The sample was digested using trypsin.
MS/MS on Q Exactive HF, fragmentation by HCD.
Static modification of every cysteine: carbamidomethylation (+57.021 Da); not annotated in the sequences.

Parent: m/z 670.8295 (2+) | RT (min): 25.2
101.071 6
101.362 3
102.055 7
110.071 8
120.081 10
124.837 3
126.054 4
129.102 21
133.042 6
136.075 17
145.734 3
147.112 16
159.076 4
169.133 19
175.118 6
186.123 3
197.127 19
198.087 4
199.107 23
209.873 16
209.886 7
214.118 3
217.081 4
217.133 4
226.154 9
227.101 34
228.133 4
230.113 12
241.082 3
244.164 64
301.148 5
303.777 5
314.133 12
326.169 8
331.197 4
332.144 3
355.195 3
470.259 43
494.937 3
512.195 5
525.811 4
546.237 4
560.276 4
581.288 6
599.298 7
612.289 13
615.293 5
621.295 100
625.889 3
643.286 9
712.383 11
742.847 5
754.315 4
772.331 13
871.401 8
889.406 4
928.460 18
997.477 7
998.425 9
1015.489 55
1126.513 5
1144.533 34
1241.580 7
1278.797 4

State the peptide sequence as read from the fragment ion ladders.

Charge 2+ and m/z 670.8295 put the neutral mass of the precursor at 1339.644 Da.

y-ion series, C-terminus onward, starting at 19.018 (water plus a proton):
y1 147.112: +128.094 = K
y2 244.164: +97.052 = P
y4 470.259: +226.095 = a gap that could be E + P
y5 599.298: +129.039 = E
y6 712.383: +113.085 = L/I
y8 928.460: +216.077 = a gap that could be D + T, or E + S
y9 1015.489: +87.029 = S
y10 1144.533: +129.044 = E
y11 1241.580: +97.047 = P
The last y ion falls 99.07 short of MH+, which corresponds to V

b series, N-terminal end first, starting from the mass of a proton (1.007):
b2 197.127: +196.120 = a gap that could be P + V
b3 326.169: +129.042 = E
b? 871.401: +545.232 = a gap of unknown composition

Reading, N- to C-terminus: VPES<gap 216.077>LE<gap 226.095>PK (unresolved stretches are given as masses). L stands for leucine or isoleucine, which have the same mass.

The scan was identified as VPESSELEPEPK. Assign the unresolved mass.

216.077 = SE (calculated 216.075)
226.095 = PE (calculated 226.095)
Calculated mass 1339.651 Da; observed 1339.644 Da.

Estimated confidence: 99%
Marked peaks:
imm. E	102.055
y1-H2O	129.102
y1	147.112
a2	169.133
b2	197.127
internal PE-CO	199.107
internal ES	217.081
y2-H2O	226.154
internal PE	227.101
y2	244.164
internal PES	314.133
b3	326.169
y3-H2O	355.195
y4	470.259
y5-H2O	581.288
y5	599.298
y11-H2O 2+	612.289
y11 2+	621.295
internal PESSEL	643.286
y6	712.383
b8	871.401
y8	928.460
y9-H2O	997.477
y9	1015.489
y10-H2O	1126.513
y10	1144.533
y11	1241.580